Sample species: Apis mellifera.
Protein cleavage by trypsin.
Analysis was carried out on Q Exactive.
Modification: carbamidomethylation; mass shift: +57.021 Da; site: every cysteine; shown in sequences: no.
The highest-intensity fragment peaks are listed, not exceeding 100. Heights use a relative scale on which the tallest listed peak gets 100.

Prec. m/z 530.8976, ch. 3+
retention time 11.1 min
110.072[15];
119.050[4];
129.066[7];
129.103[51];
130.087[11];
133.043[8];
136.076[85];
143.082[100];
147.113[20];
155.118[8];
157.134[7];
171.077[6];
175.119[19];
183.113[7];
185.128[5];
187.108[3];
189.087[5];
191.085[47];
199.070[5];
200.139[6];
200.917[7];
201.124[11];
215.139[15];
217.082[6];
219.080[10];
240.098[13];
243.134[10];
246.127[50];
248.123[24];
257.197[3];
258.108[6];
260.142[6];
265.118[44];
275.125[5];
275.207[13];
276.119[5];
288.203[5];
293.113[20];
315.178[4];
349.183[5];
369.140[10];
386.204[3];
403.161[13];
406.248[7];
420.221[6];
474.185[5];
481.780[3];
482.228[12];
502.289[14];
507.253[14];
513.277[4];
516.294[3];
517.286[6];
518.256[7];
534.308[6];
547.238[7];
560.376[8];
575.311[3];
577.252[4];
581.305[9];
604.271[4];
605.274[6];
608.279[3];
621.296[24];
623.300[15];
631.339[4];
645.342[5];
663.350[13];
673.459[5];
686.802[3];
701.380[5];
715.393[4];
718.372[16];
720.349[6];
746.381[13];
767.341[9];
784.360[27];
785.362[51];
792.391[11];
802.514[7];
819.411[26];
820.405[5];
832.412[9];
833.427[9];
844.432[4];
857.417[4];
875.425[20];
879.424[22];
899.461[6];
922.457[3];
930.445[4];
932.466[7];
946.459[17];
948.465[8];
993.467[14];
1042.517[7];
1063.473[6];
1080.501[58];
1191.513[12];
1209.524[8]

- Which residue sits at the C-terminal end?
  Lysine, symbol K.

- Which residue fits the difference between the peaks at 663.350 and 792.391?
  A residue mass of 129.043, that of glutamate (E), matches the observed gap of 129.041.

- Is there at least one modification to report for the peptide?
  No modification to report.

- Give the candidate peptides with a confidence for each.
  SMYESNSEEQMKK
Reliability: very strong, 99%

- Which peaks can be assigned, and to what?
  129.10 [y1-H2O+] | 130.09 [y1-NH3+] | 136.08 [imm Y] | 147.11 [y1+] | 191.09 [a2+] | 219.08 [b2+] | 257.20 [y2-H2O+] | 275.21 [y2+] | 406.25 [y3+] | 474.19 [int. SEEQ] | 516.29 [y4-H2O+] | 517.29 [y4-NH3+] | 534.31 [y4+] | 605.27 [y10++] | 645.34 [y5-H2O+] | 663.35 [y5+] | 686.80 [y11++] | 792.39 [y6+] | 879.42 [y7+] | 993.47 [y8+] | 1063.47 [y9-NH3+] | 1080.50 [y9+]

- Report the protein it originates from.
  Odorant binding protein 4 precursor (Obp4, A0A7M6UQF8), residues 39 to 51.